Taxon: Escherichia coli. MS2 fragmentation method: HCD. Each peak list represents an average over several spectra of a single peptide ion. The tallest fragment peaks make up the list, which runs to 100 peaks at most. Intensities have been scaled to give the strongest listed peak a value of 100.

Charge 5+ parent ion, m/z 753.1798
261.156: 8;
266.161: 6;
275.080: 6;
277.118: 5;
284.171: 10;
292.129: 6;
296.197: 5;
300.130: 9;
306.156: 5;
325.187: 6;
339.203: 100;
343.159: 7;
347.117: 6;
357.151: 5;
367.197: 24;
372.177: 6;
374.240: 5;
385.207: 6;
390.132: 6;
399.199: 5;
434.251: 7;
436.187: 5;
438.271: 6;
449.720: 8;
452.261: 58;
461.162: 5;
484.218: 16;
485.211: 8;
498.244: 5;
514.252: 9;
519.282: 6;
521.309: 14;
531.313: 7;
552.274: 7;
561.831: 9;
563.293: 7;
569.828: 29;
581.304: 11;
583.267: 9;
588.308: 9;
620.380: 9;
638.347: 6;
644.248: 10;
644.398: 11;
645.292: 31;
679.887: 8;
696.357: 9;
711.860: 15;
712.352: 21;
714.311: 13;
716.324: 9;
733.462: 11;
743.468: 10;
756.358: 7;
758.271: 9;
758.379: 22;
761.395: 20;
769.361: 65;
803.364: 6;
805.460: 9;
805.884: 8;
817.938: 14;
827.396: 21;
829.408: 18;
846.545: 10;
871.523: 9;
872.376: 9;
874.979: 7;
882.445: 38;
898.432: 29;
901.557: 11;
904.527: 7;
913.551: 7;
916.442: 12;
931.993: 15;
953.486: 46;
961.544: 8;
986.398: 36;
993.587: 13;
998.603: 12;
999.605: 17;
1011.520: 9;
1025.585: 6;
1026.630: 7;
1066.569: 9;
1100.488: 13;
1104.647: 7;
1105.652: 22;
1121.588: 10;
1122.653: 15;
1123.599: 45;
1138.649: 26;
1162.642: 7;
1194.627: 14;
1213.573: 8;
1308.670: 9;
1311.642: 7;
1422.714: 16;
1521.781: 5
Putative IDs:
1) AAIEEMLASLPAEWC[+57.0215]NIDILVNNAGLALGMEPAHK (99%)
Modified residues: carbamidomethylation on C15 | Cleavages seen: 20 of 34 | Taxon: Escherichia coli | Residues the ladder does not order: A1-E4, L10-I17, D18-I19, G29-M30, P32-A33, H34-K35
Interpreted peaks:
266.161: y2-H2O
275.080: int C[+57.0215]N
284.171: y2
300.130: int NNA
306.156: int PAH
343.159: int NID
347.117: int WC[+57.0215]
357.151: int NNAG
367.197: b4-H2O
372.177: int IEE
385.207: b4
390.132: int EEM
399.199: int VNNA
434.251: y4-H2O
452.261: y4
461.162: int WC[+57.0215]N
484.218: int PAEW
514.252: b5
563.293: y5-H2O
581.304: y5
644.248: int PAEWC[+57.0215]
645.292: b6
711.860: y14^2
712.352: y14^2 iso1
758.379: b7
761.395: y15^2
769.361: y7
817.938: y16^2
829.408: b8
882.445: y8
898.432: b9-H2O
916.442: b9
931.993: y18^2
953.486: y9
1011.520: b10-H2O
1066.569: y10
1123.599: y11
1194.627: y12
1308.670: y13
1422.714: y14
1521.781: y15